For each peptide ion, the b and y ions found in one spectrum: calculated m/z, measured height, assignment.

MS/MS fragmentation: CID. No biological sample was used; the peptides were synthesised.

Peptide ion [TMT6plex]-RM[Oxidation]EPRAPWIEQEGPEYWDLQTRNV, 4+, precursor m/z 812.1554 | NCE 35
[1477.707,2] y12
[1420.686,1] y11
[1323.633,1] y10
[1315.139,3] b19 2+
[1258.597,9] b18 2+
[1201.083,5] b17 2+
[1194.590,4] y9
[1130.537,4] y18 2+
[1108.044,31] b16 2+
[1043.512,81] b23 3+
[1031.527,17] y8
[1026.512,26] b15 2+
[1005.498,61] b22 3+
[988.971,2] y16 2+
[986.540,2] b6
[961.991,1] b14 2+
[954.117,23] y23 3+
[932.429,3] y15 2+
[919.781,82] b20 3+
[915.503,3] b5
[913.464,32] b13 2+
[905.105,3] y22 3+
[884.954,13] b12 2+
[877.095,52] b19 3+
[867.908,3] y14 2+
[862.091,1] y21 3+
[845.448,27] y7
[839.400,65] b18 3+
[829.740,2] y20 3+
[820.432,5] b11 2+
[803.878,8] y13 2+
[801.058,20] b17 3+
[759.402,6] b4
[756.403,17] b10 2+
[739.357,100] y12 2+
[730.421,27] y6
[710.846,7] y11 2+
[691.882,5] b9 2+
[684.677,49] b15 3+
[662.349,5] b3
[641.663,5] b14 3+
[635.340,2] b8 2+
[617.337,19] y5
[609.312,11] b13 3+
[597.799,3] y9 2+
[590.305,11] b12 3+
[547.291,4] b11 3+
[542.300,1] b7 2+
[516.267,3] y8 2+
[504.605,2] b10 3+
[489.278,16] y4
[388.230,6] y3
[365.714,1] y6 2+
[331.678,4] b3 2+

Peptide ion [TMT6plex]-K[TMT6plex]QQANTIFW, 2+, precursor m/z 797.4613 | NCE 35
[1242.757,6] b7
[1129.673,3] b6
[1028.625,3] b5
[914.582,3] b4
[843.545,2] b3
[715.487,2] b2
[695.416,53] b8 2+
[621.882,100] b7 2+
[587.428,3] b1
[565.340,70] b6 2+
[514.816,17] b5 2+
[457.795,3] b4 2+
[352.166,3] y2

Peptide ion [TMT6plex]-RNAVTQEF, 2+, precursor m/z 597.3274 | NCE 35
[1028.569,4] b7
[899.526,9] b6
[771.467,5] b5
[670.420,3] b4
[571.351,4] b3
[524.235,77] y4
[514.788,100] b7 2+
[500.314,2] b2
[450.267,23] b6 2+
[423.187,1] y3
[386.271,5] b1
[335.714,1] b4 2+

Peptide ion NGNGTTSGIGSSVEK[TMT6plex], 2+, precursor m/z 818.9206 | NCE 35
[1351.727,4] y12
[1294.705,3] y11
[1261.566,5] b14
[1193.657,15] y10
[1132.523,2] b13
[1092.610,20] y9
[1033.454,2] b12
[1005.578,27] y8
[948.556,10] y7
[946.422,2] b11
[859.390,2] b10
[835.472,100] y6
[802.369,12] b9
[778.451,24] y5
[761.899,6] y14 2+
[733.388,6] y13 2+
[691.419,21] y4
[689.285,3] b8
[676.367,8] y12 2+
[647.856,3] y11 2+
[632.263,3] b7
[604.387,14] y3
[597.332,7] y10 2+
[545.231,2] b6
[505.318,25] y2
[474.782,3] y7 2+
[444.184,1] b5
[376.276,15] y1

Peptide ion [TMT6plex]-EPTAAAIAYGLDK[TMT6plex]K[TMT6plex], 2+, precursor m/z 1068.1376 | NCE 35
[1777.062,28] y13
[1760.000,5] b13
[1680.010,2] y12
[1578.962,5] y11
[1507.925,12] y10
[1436.888,20] y9
[1402.742,53] b12
[1365.851,20] y8
[1287.715,5] b11
[1252.767,48] y7
[1181.729,29] y6
[1174.631,7] b10
[1117.609,13] b9
[1018.666,40] y5
[961.645,11] y4
[954.546,35] b8
[889.035,85] y13 2+
[883.509,40] b7
[880.503,11] b13 2+
[848.561,12] y3
[789.985,5] y11 2+
[770.425,35] b6
[754.466,2] y10 2+
[733.534,100] y2
[718.948,3] y9 2+
[699.387,20] b5
[683.429,2] y8 2+
[628.350,13] b4
[626.887,4] y7 2+
[557.313,4] b3
[456.266,2] b2
[376.276,9] y1
[359.213,14] b1

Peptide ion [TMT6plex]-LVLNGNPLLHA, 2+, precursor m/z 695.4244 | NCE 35
[1163.735,100] b9
[1050.651,39] b8
[1047.595,5] y10
[948.526,5] y9
[937.567,2] b7
[840.514,75] b6
[835.442,3] y8
[726.471,5] b5
[721.399,2] y7
[669.450,8] b4
[664.378,11] y6
[650.901,93] b10 2+
[555.407,8] b3
[550.335,18] y5
[524.301,3] y10 2+
[453.282,2] y4
[442.323,8] b2
[343.254,10] b1
[340.198,8] y3
[227.114,19] y2

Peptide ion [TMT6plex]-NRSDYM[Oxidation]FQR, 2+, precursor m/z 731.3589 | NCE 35
[1287.599,6] b8
[1012.472,1] b6
[962.404,4] y7
[875.372,1] y6
[865.437,2] b5
[760.345,42] y5
[702.373,100] b4
[644.303,6] b8 2+
[587.346,3] b3
[559.756,3] y8 2+
[506.740,1] b6 2+
[500.314,6] b2
[450.246,2] y3
[433.222,3] b5 2+
[344.213,2] b1
[303.178,1] y2